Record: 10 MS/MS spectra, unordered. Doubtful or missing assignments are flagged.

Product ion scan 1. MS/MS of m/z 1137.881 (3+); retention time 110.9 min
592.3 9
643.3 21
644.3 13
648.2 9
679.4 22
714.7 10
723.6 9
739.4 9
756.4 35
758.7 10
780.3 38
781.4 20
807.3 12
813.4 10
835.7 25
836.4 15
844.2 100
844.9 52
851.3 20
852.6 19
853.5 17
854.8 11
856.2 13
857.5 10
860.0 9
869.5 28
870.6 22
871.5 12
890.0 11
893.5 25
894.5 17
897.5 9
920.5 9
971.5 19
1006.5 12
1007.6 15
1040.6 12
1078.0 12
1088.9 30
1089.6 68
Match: SKIEVSTEEAPEEENDFFNSFTTVLHKQR
Reliability: about even
Alternative assignments: none in contention
Neutral mass: 3410.621 Da
Ions assigned:
592.3 9 unknown
643.3 21 unknown
644.3 13 unknown
648.2 9 unknown
679.4 22 unknown
714.7 10 unknown
723.6 9 unknown
739.4 9 unknown
756.4 35 unknown
758.7 10 unknown
780.3 38 y6 or b14^2+
781.4 20 unknown
807.3 12 unknown
813.4 10 unknown
835.7 25 unknown
836.4 15 unknown
844.2 100 unknown
844.9 52 unknown
851.3 20 unknown
852.6 19 unknown
853.5 17 unknown
854.8 11 unknown
856.2 13 unknown
857.5 10 unknown
860.0 9 unknown
869.5 28 unknown
870.6 22 unknown
871.5 12 unknown
890.0 11 unknown
893.5 25 unknown
894.5 17 unknown
897.5 9 unknown
920.5 9 unknown
971.5 19 unknown
1006.5 12 unknown
1007.6 15 unknown
1040.6 12 unknown
1078.0 12 unknown
1088.9 30 unknown
1089.6 68 b19-H2O^2+

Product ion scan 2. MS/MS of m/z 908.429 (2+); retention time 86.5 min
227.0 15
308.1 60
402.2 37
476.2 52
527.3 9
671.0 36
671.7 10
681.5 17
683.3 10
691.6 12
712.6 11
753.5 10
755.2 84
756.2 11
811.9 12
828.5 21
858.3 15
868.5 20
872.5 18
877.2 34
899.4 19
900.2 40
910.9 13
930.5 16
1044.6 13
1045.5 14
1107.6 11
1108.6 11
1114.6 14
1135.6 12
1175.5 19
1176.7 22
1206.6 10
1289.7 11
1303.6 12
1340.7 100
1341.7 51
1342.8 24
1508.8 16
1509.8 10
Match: C(+57.02)M(+15.99)PAPEEIVEELPASK
Reliability: highly likely
Alternative assignments: none in contention
Molecular formula: C77H126N18O28S2
Calculated mass: 1814.8430 Da
Explained intensity: 60%
Bond coverage: 6 of 15
Organism: Homo sapiens
Neutral mass: 1814.843 Da
Stretches of unproven order: P3-A4, P5-E6, E7-I8, V9-L12, P13-K16
Ions assigned:
227.0 15 unknown
308.1 60 b2
402.2 37 y4
476.2 52 b4
527.3 9 unknown
671.0 36 y12^2+
671.7 10 unknown
681.5 17 unknown
683.3 10 unknown
691.6 12 unknown
712.6 11 unknown
753.5 10 unknown
755.2 84 y14^2+
756.2 11 unknown
811.9 12 unknown
828.5 21 y15^2+
858.3 15 unknown
868.5 20 unknown
872.5 18 y8
877.2 34 unknown
899.4 19 prec-H2O^2+
900.2 40 prec-NH3^2+
910.9 13 unknown
930.5 16 unknown
1044.6 13 unknown
1045.5 14 unknown
1107.6 11 unknown
1108.6 11 unknown
1114.6 14 y10
1135.6 12 unknown
1175.5 19 unknown
1176.7 22 unknown
1206.6 10 unknown
1289.7 11 unknown
1303.6 12 unknown
1340.7 100 y12
1341.7 51 y12 isotope
1342.8 24 unknown
1508.8 16 y14
1509.8 10 y14 isotope

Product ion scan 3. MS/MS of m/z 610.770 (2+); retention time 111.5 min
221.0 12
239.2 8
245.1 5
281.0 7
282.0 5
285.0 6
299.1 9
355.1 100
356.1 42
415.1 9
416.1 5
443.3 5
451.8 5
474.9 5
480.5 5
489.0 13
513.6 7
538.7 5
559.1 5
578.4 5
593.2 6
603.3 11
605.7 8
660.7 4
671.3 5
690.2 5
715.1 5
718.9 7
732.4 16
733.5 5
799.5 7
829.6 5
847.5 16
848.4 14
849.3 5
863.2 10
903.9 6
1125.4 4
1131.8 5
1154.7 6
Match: (-17.03)-QDFDEDDILK
Reliability: almost certain
Alternative assignments: none in contention
Molecular formula: C53H77N11O22
Calculated mass: 1219.5245 Da
Explained intensity: 43%
Bond coverage: 3 of 9
Organism: Homo sapiens
Neutral mass: 1219.525 Da
Stretches of unproven order: Q1-F3, D6-K10
Ions assigned:
221.0 12 unknown
239.2 8 unknown
245.1 5 unknown
281.0 7 unknown
282.0 5 unknown
285.0 6 unknown
299.1 9 unknown
355.1 100 y3-H2O
356.1 42 unknown
415.1 9 y7-H2O^2+
416.1 5 unknown
443.3 5 unknown
451.8 5 unknown
474.9 5 unknown
480.5 5 unknown
489.0 13 b4
513.6 7 unknown
538.7 5 unknown
559.1 5 unknown
578.4 5 unknown
593.2 6 unknown
603.3 11 y5
605.7 8 unknown
660.7 4 unknown
671.3 5 unknown
690.2 5 unknown
715.1 5 b6-H2O
718.9 7 unknown
732.4 16 y6
733.5 5 y6 isotope
799.5 7 unknown
829.6 5 unknown
847.5 16 y7
848.4 14 unknown
849.3 5 unknown
863.2 10 unknown
903.9 6 unknown
1125.4 4 unknown
1131.8 5 unknown
1154.7 6 unknown

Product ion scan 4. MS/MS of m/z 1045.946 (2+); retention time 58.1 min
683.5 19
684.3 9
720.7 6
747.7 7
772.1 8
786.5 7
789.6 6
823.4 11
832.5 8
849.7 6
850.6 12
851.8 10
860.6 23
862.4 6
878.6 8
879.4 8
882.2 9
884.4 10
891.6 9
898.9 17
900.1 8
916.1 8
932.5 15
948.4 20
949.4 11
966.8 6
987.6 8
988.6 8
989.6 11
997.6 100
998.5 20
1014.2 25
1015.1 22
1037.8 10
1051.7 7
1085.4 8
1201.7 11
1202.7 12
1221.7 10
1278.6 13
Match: VEM(+15.99)YSGSDDDDDFNKLPK
Reliability: about even
Alternative assignments: none in contention
Neutral mass: 2089.877 Da
Ions assigned:
683.5 19 b6
684.3 9 b6 isotope
720.7 6 unknown
747.7 7 unknown
772.1 8 unknown
786.5 7 unknown
789.6 6 unknown
823.4 11 unknown
832.5 8 unknown
849.7 6 unknown
850.6 12 unknown
851.8 10 unknown
860.6 23 unknown
862.4 6 unknown
878.6 8 unknown
879.4 8 unknown
882.2 9 unknown
884.4 10 unknown
891.6 9 unknown
898.9 17 unknown
900.1 8 unknown
916.1 8 unknown
932.5 15 unknown
948.4 20 unknown
949.4 11 unknown
966.8 6 unknown
987.6 8 unknown
988.6 8 unknown
989.6 11 unknown
997.6 100 unknown
998.5 20 unknown
1014.2 25 unknown
1015.1 22 unknown
1037.8 10 unknown
1051.7 7 unknown
1085.4 8 unknown
1201.7 11 unknown
1202.7 12 unknown
1221.7 10 unknown
1278.6 13 unknown

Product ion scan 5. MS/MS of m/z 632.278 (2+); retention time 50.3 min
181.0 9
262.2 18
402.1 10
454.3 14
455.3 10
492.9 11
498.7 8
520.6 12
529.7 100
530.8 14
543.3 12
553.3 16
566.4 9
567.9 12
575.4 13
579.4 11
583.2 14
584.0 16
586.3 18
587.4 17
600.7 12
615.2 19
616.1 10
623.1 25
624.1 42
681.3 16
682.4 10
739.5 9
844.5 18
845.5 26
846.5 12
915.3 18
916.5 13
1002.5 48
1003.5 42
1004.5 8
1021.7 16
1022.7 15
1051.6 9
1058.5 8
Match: NM(+15.99)SAYQVFC(+57.02)K
Reliability: almost certain
Alternative assignments: none in contention
Molecular formula: C54H82N14O17S2
Calculated mass: 1262.5424 Da
Explained intensity: 36%
Bond coverage: 7 of 9
Organism: Homo sapiens
Neutral mass: 1262.541 Da
Stretches of unproven order: F8-K10
Ions assigned:
181.0 9 unknown
262.2 18 b2
402.1 10 b4-H2O
454.3 14 y3
455.3 10 unknown
492.9 11 y8-H2O^2+
498.7 8 unknown
520.6 12 unknown
529.7 100 unknown
530.8 14 unknown
543.3 12 unknown
553.3 16 y4
566.4 9 unknown
567.9 12 unknown
575.4 13 y9^2+
579.4 11 unknown
583.2 14 b5
584.0 16 unknown
586.3 18 unknown
587.4 17 unknown
600.7 12 unknown
615.2 19 unknown
616.1 10 unknown
623.1 25 prec-H2O^2+
624.1 42 prec-NH3^2+
681.3 16 y5
682.4 10 unknown
739.5 9 unknown
844.5 18 y6
845.5 26 unknown
846.5 12 unknown
915.3 18 y7
916.5 13 unknown
1002.5 48 y8
1003.5 42 unknown
1004.5 8 unknown
1021.7 16 unknown
1022.7 15 unknown
1051.6 9 unknown
1058.5 8 unknown

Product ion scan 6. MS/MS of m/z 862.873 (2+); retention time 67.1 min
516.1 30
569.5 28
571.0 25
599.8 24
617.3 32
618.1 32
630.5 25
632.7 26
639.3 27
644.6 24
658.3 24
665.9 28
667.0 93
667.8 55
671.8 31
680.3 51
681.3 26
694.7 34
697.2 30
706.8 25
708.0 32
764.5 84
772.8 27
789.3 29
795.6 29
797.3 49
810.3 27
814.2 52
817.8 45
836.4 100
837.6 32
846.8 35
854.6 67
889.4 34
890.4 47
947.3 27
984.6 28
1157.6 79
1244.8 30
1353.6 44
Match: (-17.03)-QEQM(+15.99)C(+57.02)NVGVSM(+15.99)GLTR
Reliability: about even
Alternative assignments: none in contention
Neutral mass: 1723.731 Da
Ions assigned:
516.1 30 b4
569.5 28 unknown
571.0 25 unknown
599.8 24 unknown
617.3 32 unknown
618.1 32 unknown
630.5 25 unknown
632.7 26 unknown
639.3 27 unknown
644.6 24 unknown
658.3 24 b5-H2O
665.9 28 unknown
667.0 93 unknown
667.8 55 unknown
671.8 31 unknown
680.3 51 y6
681.3 26 y6 isotope
694.7 34 unknown
697.2 30 unknown
706.8 25 unknown
708.0 32 unknown
764.5 84 unknown
772.8 27 unknown
789.3 29 unknown
795.6 29 unknown
797.3 49 unknown
810.3 27 unknown
814.2 52 unknown
817.8 45 unknown
836.4 100 y8
837.6 32 unknown
846.8 35 unknown
854.6 67 unknown
889.4 34 b7
890.4 47 unknown
947.3 27 unknown
984.6 28 unknown
1157.6 79 unknown
1244.8 30 unknown
1353.6 44 unknown

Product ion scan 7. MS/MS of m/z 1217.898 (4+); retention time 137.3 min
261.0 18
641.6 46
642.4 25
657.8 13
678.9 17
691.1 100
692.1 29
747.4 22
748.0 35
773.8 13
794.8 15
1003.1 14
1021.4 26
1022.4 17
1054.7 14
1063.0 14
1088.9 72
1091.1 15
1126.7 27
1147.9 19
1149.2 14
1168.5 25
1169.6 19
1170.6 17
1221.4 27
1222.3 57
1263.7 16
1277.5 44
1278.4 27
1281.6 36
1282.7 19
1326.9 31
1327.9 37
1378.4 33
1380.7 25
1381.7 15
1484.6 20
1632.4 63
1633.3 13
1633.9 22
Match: MEFYESAYFIVLIPSIVITVIFLFFWLFMKETLYDEVLAK
Reliability: about even
Alternative assignments: none in contention
Neutral mass: 4867.563 Da
Ions assigned:
261.0 18 b2
641.6 46 b10^2+
642.4 25 unknown
657.8 13 unknown
678.9 17 unknown
691.1 100 b11^2+
692.1 29 unknown
747.4 22 b12^2+
748.0 35 unknown
773.8 13 unknown
794.8 15 unknown
1003.1 14 unknown
1021.4 26 b8
1022.4 17 b8 isotope
1054.7 14 unknown
1063.0 14 unknown
1088.9 72 unknown
1091.1 15 unknown
1126.7 27 unknown
1147.9 19 unknown
1149.2 14 unknown
1168.5 25 b9
1169.6 19 b9 isotope
1170.6 17 unknown
1221.4 27 unknown
1222.3 57 unknown
1263.7 16 unknown
1277.5 44 y20^2+
1278.4 27 unknown
1281.6 36 b10
1282.7 19 b10 isotope
1326.9 31 y21^2+
1327.9 37 unknown
1378.4 33 unknown
1380.7 25 b11
1381.7 15 b11 isotope
1484.6 20 unknown
1632.4 63 unknown
1633.3 13 unknown
1633.9 22 unknown

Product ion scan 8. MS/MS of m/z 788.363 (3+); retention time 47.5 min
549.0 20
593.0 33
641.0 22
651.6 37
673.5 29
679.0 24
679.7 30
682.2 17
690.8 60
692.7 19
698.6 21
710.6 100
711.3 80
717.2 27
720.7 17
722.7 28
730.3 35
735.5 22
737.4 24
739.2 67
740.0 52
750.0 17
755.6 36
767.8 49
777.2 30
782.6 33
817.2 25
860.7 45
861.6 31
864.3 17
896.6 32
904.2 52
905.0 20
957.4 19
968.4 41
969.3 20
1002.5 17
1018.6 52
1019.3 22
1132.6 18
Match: VDLTQSSVTNASSGNDHLNM(+15.99)EK
Reliability: highly likely
Alternative assignments: none in contention
Molecular formula: C94H155N29O40S
Calculated mass: 2362.0707 Da
Explained intensity: 30%
Bond coverage: 7 of 21
Organism: Homo sapiens
Neutral mass: 2362.067 Da
Stretches of unproven order: D2-L3, T9-K22
Ions assigned:
549.0 20 unknown
593.0 33 unknown
641.0 22 unknown
651.6 37 unknown
673.5 29 unknown
679.0 24 unknown
679.7 30 y19^3+
682.2 17 unknown
690.8 60 unknown
692.7 19 unknown
698.6 21 unknown
710.6 100 unknown
711.3 80 unknown
717.2 27 y13^2+ or y20^3+
720.7 17 unknown
722.7 28 unknown
730.3 35 unknown
735.5 22 unknown
737.4 24 unknown
739.2 67 unknown
740.0 52 unknown
750.0 17 unknown
755.6 36 y21^3+
767.8 49 y14^2+
777.2 30 unknown
782.6 33 prec-H2O^3+
817.2 25 y15^2+
860.7 45 y16^2+
861.6 31 unknown
864.3 17 unknown
896.6 32 unknown
904.2 52 y17^2+
905.0 20 unknown
957.4 19 unknown
968.4 41 y18^2+
969.3 20 unknown
1002.5 17 unknown
1018.6 52 y19^2+
1019.3 22 unknown
1132.6 18 y21^2+

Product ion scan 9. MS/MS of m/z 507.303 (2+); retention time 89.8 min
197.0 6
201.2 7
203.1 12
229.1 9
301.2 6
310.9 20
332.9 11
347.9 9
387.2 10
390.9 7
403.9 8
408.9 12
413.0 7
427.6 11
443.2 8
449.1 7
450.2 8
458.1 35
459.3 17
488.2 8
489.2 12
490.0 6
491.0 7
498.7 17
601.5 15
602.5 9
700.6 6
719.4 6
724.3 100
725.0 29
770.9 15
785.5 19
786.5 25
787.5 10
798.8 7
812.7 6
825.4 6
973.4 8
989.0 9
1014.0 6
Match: (+42.01)-ALSELALVR
Reliability: highly likely
Alternative assignments: none in contention
Molecular formula: C45H80N12O14
Calculated mass: 1012.5917 Da
Explained intensity: 11%
Bond coverage: 4 of 8
Organism: Homo sapiens
Neutral mass: 1012.591 Da
Stretches of unproven order: A1-S3, L7-R9
Ions assigned:
197.0 6 unknown
201.2 7 unknown
203.1 12 unknown
229.1 9 unknown
301.2 6 unknown
310.9 20 unknown
332.9 11 unknown
347.9 9 unknown
387.2 10 y3
390.9 7 unknown
403.9 8 unknown
408.9 12 unknown
413.0 7 unknown
427.6 11 unknown
443.2 8 b4
449.1 7 unknown
450.2 8 unknown
458.1 35 y4
459.3 17 unknown
488.2 8 unknown
489.2 12 unknown
490.0 6 unknown
491.0 7 unknown
498.7 17 unknown
601.5 15 unknown
602.5 9 unknown
700.6 6 y6
719.4 6 unknown
724.3 100 unknown
725.0 29 unknown
770.9 15 unknown
785.5 19 unknown
786.5 25 unknown
787.5 10 unknown
798.8 7 unknown
812.7 6 unknown
825.4 6 unknown
973.4 8 unknown
989.0 9 unknown
1014.0 6 unknown

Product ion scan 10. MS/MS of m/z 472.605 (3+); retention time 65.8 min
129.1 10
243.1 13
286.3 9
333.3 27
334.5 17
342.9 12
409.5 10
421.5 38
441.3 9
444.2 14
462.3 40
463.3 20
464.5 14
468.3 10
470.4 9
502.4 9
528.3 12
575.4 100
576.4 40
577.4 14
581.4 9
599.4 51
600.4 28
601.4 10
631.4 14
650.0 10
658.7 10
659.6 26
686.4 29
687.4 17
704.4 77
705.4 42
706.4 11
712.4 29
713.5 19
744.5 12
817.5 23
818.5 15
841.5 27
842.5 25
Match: VKELELELESVK
Reliability: almost certain
Alternative assignments: none in contention
Molecular formula: C63H110N14O22
Calculated mass: 1414.7919 Da
Explained intensity: 68%
Bond coverage: 6 of 11
Organism: Homo sapiens
Neutral mass: 1414.793 Da
Stretches of unproven order: V1-L4, S10-K12
Ions assigned:
129.1 10 y1-H2O
243.1 13 unknown
286.3 9 unknown
333.3 27 y3
334.5 17 unknown
342.9 12 unknown
409.5 10 y7^2+
421.5 38 b7^2+
441.3 9 unknown
444.2 14 y4-H2O
462.3 40 y4
463.3 20 unknown
464.5 14 unknown
468.3 10 unknown
470.4 9 b4
502.4 9 unknown
528.3 12 unknown
575.4 100 y5
576.4 40 y5 isotope
577.4 14 unknown
581.4 9 b5-H2O
599.4 51 b5
600.4 28 unknown
601.4 10 unknown
631.4 14 unknown
650.0 10 y11-H2O^2+
658.7 10 unknown
659.6 26 unknown
686.4 29 y6-H2O
687.4 17 y6-H2O isotope
704.4 77 y6
705.4 42 y6 isotope
706.4 11 unknown
712.4 29 b6
713.5 19 unknown
744.5 12 unknown
817.5 23 y7
818.5 15 y7 isotope
841.5 27 b7
842.5 25 unknown

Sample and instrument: The specimen is from Homo sapiens. Digestion protease: trypsin. The fragmentation method was CID, and the measurements were made on Orbitrap Fusion. Expect fragment mass errors of up to 0.5 m/z.